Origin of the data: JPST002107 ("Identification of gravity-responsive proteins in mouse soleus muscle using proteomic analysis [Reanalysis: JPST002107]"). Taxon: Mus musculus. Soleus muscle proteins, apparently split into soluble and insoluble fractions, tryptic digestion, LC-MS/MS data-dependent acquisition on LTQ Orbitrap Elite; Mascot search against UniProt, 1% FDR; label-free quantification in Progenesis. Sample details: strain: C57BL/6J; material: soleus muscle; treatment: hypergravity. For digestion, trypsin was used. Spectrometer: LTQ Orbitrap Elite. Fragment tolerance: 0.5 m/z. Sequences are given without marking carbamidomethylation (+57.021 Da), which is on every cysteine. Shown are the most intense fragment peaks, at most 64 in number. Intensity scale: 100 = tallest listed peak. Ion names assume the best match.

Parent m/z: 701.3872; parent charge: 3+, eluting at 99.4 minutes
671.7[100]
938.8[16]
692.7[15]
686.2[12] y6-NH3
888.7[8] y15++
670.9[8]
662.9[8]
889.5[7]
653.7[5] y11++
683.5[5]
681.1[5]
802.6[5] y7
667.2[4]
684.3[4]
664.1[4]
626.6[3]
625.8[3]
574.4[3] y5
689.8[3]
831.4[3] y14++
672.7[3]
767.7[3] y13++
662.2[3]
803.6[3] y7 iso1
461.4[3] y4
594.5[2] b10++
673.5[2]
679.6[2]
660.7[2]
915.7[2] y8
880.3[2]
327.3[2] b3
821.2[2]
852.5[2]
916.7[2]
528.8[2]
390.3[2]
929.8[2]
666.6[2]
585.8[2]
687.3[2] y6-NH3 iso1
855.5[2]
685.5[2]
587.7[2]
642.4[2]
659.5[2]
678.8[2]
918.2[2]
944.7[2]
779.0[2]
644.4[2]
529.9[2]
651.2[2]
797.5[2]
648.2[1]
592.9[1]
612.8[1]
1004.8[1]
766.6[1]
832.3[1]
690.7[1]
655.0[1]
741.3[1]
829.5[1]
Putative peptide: NLVNKEVMQMLVELAKSR (secure, 99%)
Modifications: none; Calculated monoisotopic mass: 2101.1388 Da; Error: +0.5 ppm; Intensity explained: 18%; Backbone bonds with an ion: 8 of 17; Precursor neutral mass: 2101.140 Da; Stretches of unproven order: N1-V3, E6-V7, M8-M10, V12-E13, A15-R18